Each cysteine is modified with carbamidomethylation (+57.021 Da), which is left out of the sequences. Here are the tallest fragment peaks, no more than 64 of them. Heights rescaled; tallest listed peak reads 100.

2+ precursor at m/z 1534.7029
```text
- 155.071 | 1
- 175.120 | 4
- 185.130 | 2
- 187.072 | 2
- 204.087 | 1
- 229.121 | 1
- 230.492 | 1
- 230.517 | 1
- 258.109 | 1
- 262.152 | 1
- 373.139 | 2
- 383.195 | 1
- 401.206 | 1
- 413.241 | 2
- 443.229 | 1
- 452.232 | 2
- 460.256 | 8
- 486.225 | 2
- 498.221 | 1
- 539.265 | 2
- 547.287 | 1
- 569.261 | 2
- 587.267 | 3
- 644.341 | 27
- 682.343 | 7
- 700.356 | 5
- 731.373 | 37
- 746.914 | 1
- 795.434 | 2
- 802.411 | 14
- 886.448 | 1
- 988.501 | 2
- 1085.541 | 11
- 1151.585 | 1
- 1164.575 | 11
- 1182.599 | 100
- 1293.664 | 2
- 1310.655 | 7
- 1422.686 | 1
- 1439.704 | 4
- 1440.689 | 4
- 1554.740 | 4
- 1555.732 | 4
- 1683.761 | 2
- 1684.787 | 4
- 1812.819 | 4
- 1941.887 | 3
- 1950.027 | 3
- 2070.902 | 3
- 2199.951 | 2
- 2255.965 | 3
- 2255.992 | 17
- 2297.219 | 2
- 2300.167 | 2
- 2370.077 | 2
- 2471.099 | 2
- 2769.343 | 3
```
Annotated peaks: 175.120 is y1; 262.152 is y2; 460.256 is y4; 547.287 is y5; 644.341 is y6; 731.373 is y7; 802.411 is y8; 988.501 is y9; 1085.541 is y10; 1182.599 is y11; 1310.655 is y12; 1439.704 is y13; 1554.740 is y14; 1683.761 is y15; 2255.965 is y20; 185.130 is b2; 413.241 is b4; 700.356 is b7; 443.229 is y4-NH3; 1164.575 is y11-H2O; 1422.686 is y13-NH3; 682.343 is b7-H2O; 795.434 is b8-H2O; 187.072 is internal GE; 229.121 is internal LD; 258.109 is internal EQ; 373.139 is internal QED; 383.195 is internal PSPT; 401.206 is internal GETL; 452.232 is internal PPWA; 539.265 is internal PPWAS; 1555.732 is y14 M+1
Shortlist:
- LALDGETLGEEEQEDEQPPWASPSPTSR: very high, 99%
Chemical formula: C130H198N34O52 | Calculated mass: 3067.3894 Da | Explained intensity: 79% | Protein: Protein scribble homolog (SCRIB, Q14160) | Location: 1416-1443 | Organism: Homo sapiens | Precursor neutral mass: 3067.391 Da | Order not fixed by the main ion series: L1-A2, L3-D4, G5-T7, G9-Q13, P25-T26

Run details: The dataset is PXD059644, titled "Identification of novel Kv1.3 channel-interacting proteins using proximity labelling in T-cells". The biological material was derived from Homo sapiens. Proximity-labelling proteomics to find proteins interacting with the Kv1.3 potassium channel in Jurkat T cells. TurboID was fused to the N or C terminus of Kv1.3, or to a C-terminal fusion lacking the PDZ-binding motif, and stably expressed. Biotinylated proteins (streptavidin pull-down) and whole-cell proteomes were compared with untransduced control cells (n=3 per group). Sample conditions: strain: Jurkat clone E6-1; material: cells; medium: RPMI-1640 with 10% FBS. Protease used: trypsin. Measurements were performed with Q Exactive as the instrument. Fragment m/z values are singly charged equivalents where a charge could be assigned, and as recorded otherwise.